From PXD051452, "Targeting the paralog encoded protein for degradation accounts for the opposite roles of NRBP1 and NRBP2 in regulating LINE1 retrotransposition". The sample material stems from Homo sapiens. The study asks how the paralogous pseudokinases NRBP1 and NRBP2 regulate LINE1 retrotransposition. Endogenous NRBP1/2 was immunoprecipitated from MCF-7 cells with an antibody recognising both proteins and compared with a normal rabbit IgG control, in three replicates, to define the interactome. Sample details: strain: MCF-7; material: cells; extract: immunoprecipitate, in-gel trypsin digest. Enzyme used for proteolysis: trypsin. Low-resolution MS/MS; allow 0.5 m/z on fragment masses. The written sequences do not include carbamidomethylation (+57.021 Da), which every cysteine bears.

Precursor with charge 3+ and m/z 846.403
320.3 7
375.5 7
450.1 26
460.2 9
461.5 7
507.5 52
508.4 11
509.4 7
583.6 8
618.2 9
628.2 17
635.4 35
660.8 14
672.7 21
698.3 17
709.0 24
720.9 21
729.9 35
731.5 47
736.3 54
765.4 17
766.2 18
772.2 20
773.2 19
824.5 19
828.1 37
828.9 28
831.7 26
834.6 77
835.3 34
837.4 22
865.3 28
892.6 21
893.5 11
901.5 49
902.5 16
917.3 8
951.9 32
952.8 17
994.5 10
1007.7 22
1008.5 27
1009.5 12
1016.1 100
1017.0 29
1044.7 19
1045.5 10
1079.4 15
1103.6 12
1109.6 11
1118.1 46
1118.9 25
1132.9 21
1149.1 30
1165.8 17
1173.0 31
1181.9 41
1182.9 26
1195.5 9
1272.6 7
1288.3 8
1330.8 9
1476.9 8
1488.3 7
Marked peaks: y3 = 450.1, y4 = 507.5, y5 = 635.4, y6 = 736.3, y7 = 865.3, y8 = 1008.5, y9 = 1079.4, y11(2+) = 660.8, y19(3+) = 766.2, b12(2+) = 729.9, b13(2+) = 765.4, b14(2+) = 837.4, b15(2+) = 901.5, b16(2+) = 951.9, b17(2+) = 1016.1, b18(2+) = 1044.7, b19(2+) = 1118.1, b20(2+) = 1181.9, y5-NH3 = 618.2, b12-H2O(2+) = 720.9, b14-H2O(2+) = 828.1, b15-H2O(2+) = 892.6, b20-H2O(2+) = 1173.0, y4 iso1 = 508.4, y8 iso1 = 1009.5
What it could be:
#1 LQEDKEQM(+15.99)AQQLAE(+14.02)ETQGFQR, probability 85%
Elemental formula: C105H169N31O40S; Theoretical neutral mass: 2536.1864 Da; Intensity explained: 52%; Backbone bonds with an ion: 11 of 20; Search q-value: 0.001; Protein match: Plectin (PLEC, Q15149); Taxon: Homo sapiens; Observed mass: 2536.187 Da; Order taken from the database: L1-Q2, E3-Q10, Q11-L12